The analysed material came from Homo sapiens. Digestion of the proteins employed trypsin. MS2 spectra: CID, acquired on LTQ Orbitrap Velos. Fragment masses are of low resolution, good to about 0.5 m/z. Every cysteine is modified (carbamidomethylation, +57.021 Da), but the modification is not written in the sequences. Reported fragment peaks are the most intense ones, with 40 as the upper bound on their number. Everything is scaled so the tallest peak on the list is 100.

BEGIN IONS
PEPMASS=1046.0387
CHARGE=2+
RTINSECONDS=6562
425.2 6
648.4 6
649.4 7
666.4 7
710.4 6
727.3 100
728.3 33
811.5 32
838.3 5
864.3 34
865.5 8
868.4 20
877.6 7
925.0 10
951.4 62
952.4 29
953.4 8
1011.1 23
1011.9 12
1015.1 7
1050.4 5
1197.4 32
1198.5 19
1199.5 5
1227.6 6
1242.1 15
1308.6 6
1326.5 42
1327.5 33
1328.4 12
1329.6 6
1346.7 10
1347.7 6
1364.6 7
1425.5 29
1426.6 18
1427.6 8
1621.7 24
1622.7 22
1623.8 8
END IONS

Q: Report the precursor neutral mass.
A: Neutral mass = 2 × (m/z − 1.00728) = 2090.063 Da.

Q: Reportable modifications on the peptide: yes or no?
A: Yes. Present: a heavy SILAC label on R18.

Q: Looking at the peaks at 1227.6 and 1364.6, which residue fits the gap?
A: The spacing comes out at 137.0. That corresponds to histidine (H), residue mass 137.1.

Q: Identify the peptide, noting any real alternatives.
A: ELLNPVVEFVSHPSTTCR[+6.0201]
Certainty: near certain

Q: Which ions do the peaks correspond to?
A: 425.2 [y3-NH3], 648.4 [b6-H2O], 649.4 [b6-NH3], 666.4 [b6], 710.4 [y6-NH3], 727.3 [y6], 728.3 [y6 M+1], 811.5 [y14^2+], 864.3 [y7], 865.5 [y7 M+1], 868.4 [y15^2+], 877.6 [b8-NH3], 925.0 [y16^2+], 951.4 [y8], 952.4 [y8 M+1], 1050.4 [y9], 1197.4 [y10], 1198.5 [y10 M+1], 1227.6 [b11], 1308.6 [y11-H2O], 1326.5 [y11], 1327.5 [y11 M+1], 1346.7 [b12-H2O], 1364.6 [b12], 1425.5 [y12], 1426.6 [y12 M+1], 1621.7 [y14], 1622.7 [y14 M+1]

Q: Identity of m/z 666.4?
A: m/z 666.4 corresponds to b6, i.e. the first 6 residues (ELLNPV), charge 1+.

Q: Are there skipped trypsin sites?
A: None were missed.

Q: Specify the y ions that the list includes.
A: y6, y7, y8, y9, y10, y11, y12, y14, y15 and y16.

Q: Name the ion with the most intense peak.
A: The signal at m/z 727.3 corresponds to y6, namely the last 6 residues (PSTTCR), charge 1+.